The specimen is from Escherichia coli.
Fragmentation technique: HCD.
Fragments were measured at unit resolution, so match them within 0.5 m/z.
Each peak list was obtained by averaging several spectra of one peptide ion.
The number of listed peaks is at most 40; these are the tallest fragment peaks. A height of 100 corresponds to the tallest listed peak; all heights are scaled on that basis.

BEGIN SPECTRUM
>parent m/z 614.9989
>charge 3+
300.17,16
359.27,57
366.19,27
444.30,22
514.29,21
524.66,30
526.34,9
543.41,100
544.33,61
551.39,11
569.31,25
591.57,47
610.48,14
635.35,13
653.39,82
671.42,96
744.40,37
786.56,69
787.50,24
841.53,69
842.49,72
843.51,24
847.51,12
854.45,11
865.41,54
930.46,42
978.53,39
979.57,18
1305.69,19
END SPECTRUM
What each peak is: 359.27 -> y3, 543.41 -> y5, 671.42 -> y6, 841.53 -> y8, 978.53 -> y9, 1305.69 -> y12, 786.56 -> y14(2+), 524.66 -> y14(3+), 591.57 -> y16(3+), 865.41 -> b8, 526.34 -> y5-NH3, 635.35 -> b6-H2O, 847.51 -> b8-H2O, 653.39 -> b6 or y12(2+), 979.57 -> y9 13C
Call: ASIEHDIVHGLQALPSR, probability 99%
Mods: none
Molecular formula: C80H131N25O25
Monoisotopic mass: 1841.9748 Da
Explained intensity: 64%
From protein: Glutamine--fructose-6-phosphate aminotransferase [isomerizing] (glmS, P17169)